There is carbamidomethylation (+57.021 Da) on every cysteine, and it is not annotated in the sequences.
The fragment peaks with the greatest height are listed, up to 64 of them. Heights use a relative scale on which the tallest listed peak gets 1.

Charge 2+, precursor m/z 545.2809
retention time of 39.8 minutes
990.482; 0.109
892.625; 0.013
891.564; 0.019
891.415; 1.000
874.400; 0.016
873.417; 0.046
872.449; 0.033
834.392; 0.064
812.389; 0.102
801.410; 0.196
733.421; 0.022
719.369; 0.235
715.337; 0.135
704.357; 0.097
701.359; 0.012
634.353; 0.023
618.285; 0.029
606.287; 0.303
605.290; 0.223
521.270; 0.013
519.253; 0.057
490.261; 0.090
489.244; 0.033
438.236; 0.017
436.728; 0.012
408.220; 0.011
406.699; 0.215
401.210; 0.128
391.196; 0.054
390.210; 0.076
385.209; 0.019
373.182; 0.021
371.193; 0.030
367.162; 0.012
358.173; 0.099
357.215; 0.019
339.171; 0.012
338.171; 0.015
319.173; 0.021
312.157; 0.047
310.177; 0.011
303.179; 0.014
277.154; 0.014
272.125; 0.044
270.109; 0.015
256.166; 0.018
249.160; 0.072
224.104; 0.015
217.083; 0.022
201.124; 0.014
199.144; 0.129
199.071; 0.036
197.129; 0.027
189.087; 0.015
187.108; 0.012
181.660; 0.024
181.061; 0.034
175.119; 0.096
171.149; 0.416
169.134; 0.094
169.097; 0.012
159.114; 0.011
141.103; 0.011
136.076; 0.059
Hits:
- VVGDLSEAGSR: firm
Modified residues: none
Chemical formula: C44H76N14O18
Monoisotopic mass: 1088.5462 Da
Error: +1.0 ppm
Explained intensity: 54%
Bonds covered: 9 of 10
Source protein: Probable fatty acid synthase Fas (Fatty acid synthetase) (fas, P95029)
Residues: 2225-2235
Order not shown by the fragments: G9-S10
Fragment ions:
175.119 y1
319.173 y3
390.210 y4
519.253 y5
606.287 y6
719.369 y7
834.392 y8
891.415 y9
990.482 y10
199.144 b2
256.166 b3
371.193 b4
373.182 y4-NH3
701.359 y7-H2O
171.149 a2
201.124 int. LS
272.125 int. VGD
385.209 int. VGDL
Likely co-fragmented peptide: ESAPVDVTDR/2 at m/z 544.77, with b2 217.083, y3 391.196, y4 490.261, y5 605.290, y6 704.357, y7 801.410, y8 872.449

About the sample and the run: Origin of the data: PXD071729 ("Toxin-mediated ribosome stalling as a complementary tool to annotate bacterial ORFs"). Organism: Mycobacterium tuberculosis H37Rv. Digest: trypsin. These spectra were measured on Orbitrap Eclipse.